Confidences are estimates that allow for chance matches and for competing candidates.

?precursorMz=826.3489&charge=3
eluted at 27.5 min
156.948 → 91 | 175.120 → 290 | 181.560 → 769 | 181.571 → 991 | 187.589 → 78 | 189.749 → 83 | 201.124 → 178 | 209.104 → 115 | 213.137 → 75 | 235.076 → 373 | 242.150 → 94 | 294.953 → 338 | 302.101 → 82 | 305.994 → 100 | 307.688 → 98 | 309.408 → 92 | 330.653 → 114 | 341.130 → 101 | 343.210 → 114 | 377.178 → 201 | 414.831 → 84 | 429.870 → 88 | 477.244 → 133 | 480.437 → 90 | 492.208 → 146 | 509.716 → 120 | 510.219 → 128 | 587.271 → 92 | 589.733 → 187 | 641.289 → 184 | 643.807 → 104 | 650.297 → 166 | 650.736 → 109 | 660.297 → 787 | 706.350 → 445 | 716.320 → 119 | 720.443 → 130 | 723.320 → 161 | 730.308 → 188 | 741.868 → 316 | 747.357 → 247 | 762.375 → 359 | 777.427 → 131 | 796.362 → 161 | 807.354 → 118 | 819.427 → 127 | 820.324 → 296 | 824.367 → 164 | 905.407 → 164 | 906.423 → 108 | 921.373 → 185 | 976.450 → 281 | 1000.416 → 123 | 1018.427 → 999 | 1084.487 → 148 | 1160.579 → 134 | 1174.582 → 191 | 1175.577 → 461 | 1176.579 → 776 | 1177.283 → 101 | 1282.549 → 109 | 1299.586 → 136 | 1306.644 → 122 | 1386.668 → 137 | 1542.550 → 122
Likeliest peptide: DIGYHHTPYTNC(cam)PTC(cam)PADSDR
Probability: 0.99
PTMs: carbamidomethylation on C12 and carbamidomethylation on C15
Precursor error: +3.1 ppm
Share of listed intensity explained: 36%
Cleavages seen: 11 of 20
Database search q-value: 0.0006
Protein match: Probable mannosyltransferase KTR4 (KTR4, P38131)
Position in protein: 406-426
Neutral mass: 2476.025 Da
Interpreted peaks:
- y1, 175.12
- a2, 201.12
- y6²⁺, 330.65
- y3, 377.18
- y4, 492.21
- y9²⁺, 509.72
- y9²⁺ iso1, 510.22
- y10²⁺, 589.73
- b11-H2O²⁺, 641.29
- b11²⁺, 650.30
- y6, 660.30
- b6, 723.32
- b12²⁺, 730.31
- y7, 820.32
- b7, 824.37
- y8, 921.37
- y9-H2O, 1000.42
- y9, 1018.43
- b9, 1084.49
- b11-NH3, 1282.55
- b11, 1299.59

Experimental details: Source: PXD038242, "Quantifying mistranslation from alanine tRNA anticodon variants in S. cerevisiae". Source species: Saccharomyces cerevisiae. Sample details: material: cells; medium: medium lacking leucine and uracil. The protease here was trypsin. The mass spectrometer used was Orbitrap Eclipse, with HCD as the fragmentation method.